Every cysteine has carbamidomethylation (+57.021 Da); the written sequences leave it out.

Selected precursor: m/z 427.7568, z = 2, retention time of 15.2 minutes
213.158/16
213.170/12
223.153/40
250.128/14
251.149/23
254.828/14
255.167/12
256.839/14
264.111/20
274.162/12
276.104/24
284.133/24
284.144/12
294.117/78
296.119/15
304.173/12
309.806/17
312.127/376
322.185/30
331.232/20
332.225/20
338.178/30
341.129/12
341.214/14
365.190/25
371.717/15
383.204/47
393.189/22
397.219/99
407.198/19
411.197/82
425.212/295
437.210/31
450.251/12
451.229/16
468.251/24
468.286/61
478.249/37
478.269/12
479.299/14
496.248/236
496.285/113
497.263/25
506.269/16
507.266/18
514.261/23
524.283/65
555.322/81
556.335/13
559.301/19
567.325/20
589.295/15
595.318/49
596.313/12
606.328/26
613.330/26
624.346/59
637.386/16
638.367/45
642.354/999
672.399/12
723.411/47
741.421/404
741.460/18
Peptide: LVSSHIAK, probability 0.99
Calculated mass: 853.5022 Da; Share of listed intensity explained: 70%; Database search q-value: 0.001; Protein match: NAD(P) transhydrogenase subunit alpha part 1 (CCNA_03414, A0A0H3CC88); Peptide ends: one end was not made by the enzyme; Residues whose order the peaks leave open: I6-K8
Assignments:
213.158/16 (b2+)
213.170/12 (?)
223.153/40 (internal-HI-CO)
250.128/14 (?)
251.149/23 (internal-HI)
254.828/14 (?)
255.167/12 (?)
256.839/14 (?)
264.111/20 (?)
274.162/12 (?)
276.104/24 (?)
284.133/24 (?)
284.144/12 (?)
294.117/78 (internal-SSH-H2O)
296.119/15 (?)
304.173/12 (?)
309.806/17 (?)
312.127/376 (internal-SSH)
322.185/30 (internal-HIA)
331.232/20 (y3+)
332.225/20 (?)
338.178/30 (internal-SHI)
341.129/12 (?)
341.214/14 (?)
365.190/25 (?)
371.717/15 (?)
383.204/47 (?)
393.189/22 (?)
397.219/99 (?)
407.198/19 (?)
411.197/82 (internal-VSSH)
425.212/295 (internal-SSHI)
437.210/31 (?)
450.251/12 (?)
451.229/16 (?)
468.251/24 (?)
468.286/61 (y4+)
478.249/37 (?)
478.269/12 (?)
479.299/14 (?)
496.248/236 (?)
496.285/113 (a5+)
497.263/25 (?)
506.269/16 (b5-H2O+)
507.266/18 (?)
514.261/23 (?)
524.283/65 (b5+)
555.322/81 (y5+)
556.335/13 (?)
559.301/19 (?)
567.325/20 (?)
589.295/15 (?)
595.318/49 (?)
596.313/12 (?)
606.328/26 (?)
613.330/26 (?)
624.346/59 (y6-H2O+)
637.386/16 (?)
638.367/45 (?)
642.354/999 (y6+)
672.399/12 (?)
723.411/47 (y7-H2O+)
741.421/404 (y7+)
741.460/18 (?)

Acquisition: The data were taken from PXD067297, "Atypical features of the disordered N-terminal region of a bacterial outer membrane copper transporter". This sample is of Caulobacter vibrioides NA1000 origin. Experimental condition: strain: NA1000; medium: PYE. Peptides were produced with trypsin as the protease. Mass spectrometer used: timsTOF Pro.